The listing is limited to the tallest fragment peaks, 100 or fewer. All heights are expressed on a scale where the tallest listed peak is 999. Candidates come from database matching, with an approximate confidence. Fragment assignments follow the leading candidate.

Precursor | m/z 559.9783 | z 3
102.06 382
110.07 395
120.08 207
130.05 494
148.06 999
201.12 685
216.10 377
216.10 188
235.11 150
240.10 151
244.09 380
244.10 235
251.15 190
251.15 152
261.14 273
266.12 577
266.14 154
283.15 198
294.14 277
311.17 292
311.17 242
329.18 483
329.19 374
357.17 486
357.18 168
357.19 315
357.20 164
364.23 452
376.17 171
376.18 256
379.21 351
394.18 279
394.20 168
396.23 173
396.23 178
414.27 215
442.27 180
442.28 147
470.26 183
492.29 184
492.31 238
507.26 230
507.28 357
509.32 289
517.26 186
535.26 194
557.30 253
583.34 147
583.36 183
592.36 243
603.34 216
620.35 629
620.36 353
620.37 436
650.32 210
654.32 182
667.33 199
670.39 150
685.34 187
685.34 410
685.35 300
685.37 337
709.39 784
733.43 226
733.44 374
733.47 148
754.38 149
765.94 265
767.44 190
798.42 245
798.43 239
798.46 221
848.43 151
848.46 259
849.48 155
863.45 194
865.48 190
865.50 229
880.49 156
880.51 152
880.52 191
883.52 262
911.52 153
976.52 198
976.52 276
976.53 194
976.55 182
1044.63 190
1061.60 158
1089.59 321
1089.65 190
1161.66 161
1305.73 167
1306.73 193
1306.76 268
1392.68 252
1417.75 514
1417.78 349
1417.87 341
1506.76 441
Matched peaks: 148.06 [y(1)] | 709.39 [b(12)²⁺] | 130.05 [y(1)-H2O] | 329.18 [b(3)] | 364.23 [int LIH] | 110.07 [Imm-H] | 1417.78 [b(12)] | 685.35 [b(6)] | 394.18 [int HQQ] | 261.14 [y(2)] | 765.94 [b(13)²⁺] | 883.52 [a(8)] | 557.30 [b(5)] | 311.17 [b(3)-H2O] | 798.43 [b(7)] | 667.33 [b(6)-H2O] | 863.45 [y(7)-NH3] | 517.26 [y(4)] | 470.26 [int IDQI] | 654.32 [y(5)] | 976.55 [y(8)-NH3] | 442.27 [b(4)] | 1161.66 [b(10)] | 880.49 [y(7)] | 911.52 [b(8)]
Match: LSQIDQILIHQQIE [near certain]
Modified residues: none
Molecular formula: C74H124N20O24
Calculated monoisotopic mass: 1676.9097 Da
Precursor mass error: +2.0 ppm
Intensity explained: 29%
Cleavages seen: 10 of 13
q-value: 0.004
From protein: Phospholipid scramblase 1 (PLSCR1, O15162)
Protein positions: 102-115
Species: Homo sapiens

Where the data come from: Organism(s): Homo sapiens. Experimental condition: run type: fraction series; strain: IHW09013; material: HLA-homozygous B lymphoblastoid cells; medium: RPMI with 15% fetal bovine serum and sodium pyruvate; extract: HLA-DQ-bound peptides (SPVL3 antibody affinity eluate); fraction: RP-HPLC fraction 23. Take into account that no protease digestion was applied to these peptides. Spectra were acquired on TripleTOF 5600.